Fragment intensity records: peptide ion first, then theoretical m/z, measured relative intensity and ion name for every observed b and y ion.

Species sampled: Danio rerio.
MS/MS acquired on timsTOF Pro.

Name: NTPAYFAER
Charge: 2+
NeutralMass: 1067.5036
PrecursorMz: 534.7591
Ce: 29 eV
Ion m/z	RA	label
853.420	999	y7
685.330	897	y5
522.267	805	y4
756.367	399	y6
216.098	334	b2
384.188	308	b4
375.199	163	y3
304.162	118	y2

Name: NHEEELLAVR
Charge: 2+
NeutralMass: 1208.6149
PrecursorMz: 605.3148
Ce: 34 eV
Ion m/z	RA	label
829.478	999	y7
571.393	594	y5
958.520	541	y8
252.109	470	b2
700.435	445	y6
458.309	291	y4
381.152	281	b3
639.237	216	b5
274.187	186	y2
936.442	182	b8
345.224	158	y3
752.321	152	b6
865.405	111	b7
510.194	105	b4
1095.579	68	y9

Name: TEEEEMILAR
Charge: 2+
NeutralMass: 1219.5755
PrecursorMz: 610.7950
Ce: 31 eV
Ion m/z	RA	label
359.240	999	y3
231.098	944	b2
489.183	854	b4
472.324	836	y4
861.450	799	y7
975.434	781	b8
360.140	745	b3
603.365	745	y5
990.492	726	y8
246.156	618	y2
618.225	454	b5
732.407	164	y6
862.350	164	b7

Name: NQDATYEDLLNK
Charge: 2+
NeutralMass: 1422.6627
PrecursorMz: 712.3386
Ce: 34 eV
Ion m/z	RA	label
995.504	999	y8
358.136	932	b3
894.457	821	y7
1066.542	710	y9
374.240	621	y3
487.324	621	y4
243.109	599	b2
602.351	200	y5
731.393	200	y6
1181.568	200	y10

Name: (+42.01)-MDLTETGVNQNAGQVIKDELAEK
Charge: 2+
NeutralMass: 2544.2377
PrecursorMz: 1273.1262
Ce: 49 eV
Ion m/z	RA	label
589.319	999	y5
289.085	888	b2
790.329	588	b7
347.193	566	y3
503.217	522	b4
276.155	366	y2
889.397	344	b8
733.307	322	b6
402.169	289	b3
704.346	278	y6
460.277	266	y4
632.260	266	b5
832.441	111	y7
945.525	100	y8